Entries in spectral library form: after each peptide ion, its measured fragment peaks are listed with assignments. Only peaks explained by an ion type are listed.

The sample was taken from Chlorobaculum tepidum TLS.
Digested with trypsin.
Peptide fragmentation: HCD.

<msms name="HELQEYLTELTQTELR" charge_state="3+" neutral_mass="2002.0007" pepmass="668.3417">
<productMz>197.128 203.102 213.087 215.139 231.097 243.134 267.109 288.203 400.680 444.244 507.749 508.251 518.293 563.263 637.294 646.352 747.400 772.362 800.357 860.484 913.440 971.515 989.524 996.480 1014.488 1090.572 1143.531</productMz>
<RelativeIntensity>21 7 9 16 14 12 16 22 7 8 9 22 40 12 65 33 100 12 63 50 26 11 29 31 11 47 20</RelativeIntensity>
<ion>"int. LT-H2O" "int. TE-CO" "int. TE-H2O" "int. LT" "int. TE" "int. EL" "b2" "y2" "b6^2" "int. LTQT" "b8^2" "b4" "y4" "b9-H2O^2" "b5" "y5" "y6" "a6" "b6" "y7" "b7" "y8-H2O" "y8" "b8-H2O" "b8" "y9" "b9"</ion>
</msms>
Estimated probability: 0.99